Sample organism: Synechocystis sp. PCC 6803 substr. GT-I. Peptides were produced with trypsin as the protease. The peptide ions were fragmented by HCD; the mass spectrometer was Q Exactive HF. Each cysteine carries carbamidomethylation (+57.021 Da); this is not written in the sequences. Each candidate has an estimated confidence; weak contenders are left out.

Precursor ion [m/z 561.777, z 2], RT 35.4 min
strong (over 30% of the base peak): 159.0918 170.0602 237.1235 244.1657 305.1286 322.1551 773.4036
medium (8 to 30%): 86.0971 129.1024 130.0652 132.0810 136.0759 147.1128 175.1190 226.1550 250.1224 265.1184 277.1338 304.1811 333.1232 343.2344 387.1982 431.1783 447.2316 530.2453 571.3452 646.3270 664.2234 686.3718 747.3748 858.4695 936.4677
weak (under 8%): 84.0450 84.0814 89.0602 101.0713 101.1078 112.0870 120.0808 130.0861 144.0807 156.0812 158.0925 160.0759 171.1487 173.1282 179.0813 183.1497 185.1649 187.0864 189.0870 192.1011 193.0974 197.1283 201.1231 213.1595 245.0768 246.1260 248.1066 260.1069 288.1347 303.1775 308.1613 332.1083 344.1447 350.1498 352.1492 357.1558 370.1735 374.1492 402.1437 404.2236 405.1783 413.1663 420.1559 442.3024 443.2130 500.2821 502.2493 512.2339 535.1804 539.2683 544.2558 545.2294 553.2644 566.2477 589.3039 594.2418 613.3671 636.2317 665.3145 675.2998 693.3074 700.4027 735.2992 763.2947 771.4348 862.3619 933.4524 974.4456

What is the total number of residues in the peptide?
Number of residues: 9.

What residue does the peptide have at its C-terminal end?
Lysine, i.e. K.

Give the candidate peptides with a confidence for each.
WYSN(deam)EVVPK (high, 99%)

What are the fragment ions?
84.0450 (immonium E-18), 84.0814 (immonium K-17), 101.1078 (immonium K), 129.1024 (y1-18), 130.0861 (y1-17), 136.0759 (immonium Y), 147.1128 (y1), 159.0918 (immonium W), 197.1283 (internal-VP), 226.1550 (y2-18), 244.1657 (y2), 245.0768 (internal-N(deam)E), 322.1551 (a2), 332.1083 (internal-SN(deam)E), 343.2344 (y3), 344.1447 (internal-N(deam)EV), 350.1498 (b2), 431.1783 (internal-SN(deam)EV), 442.3024 (y4), 443.2130 (internal-N(deam)EVV), 535.1804 (b4-17), 553.2644 (parent-17(2+)), 571.3452 (y5), 664.2234 (b5-17), 686.3718 (y6), 763.2947 (b6-17), 773.4036 (y7), 862.3619 (b7-17), 936.4677 (y8)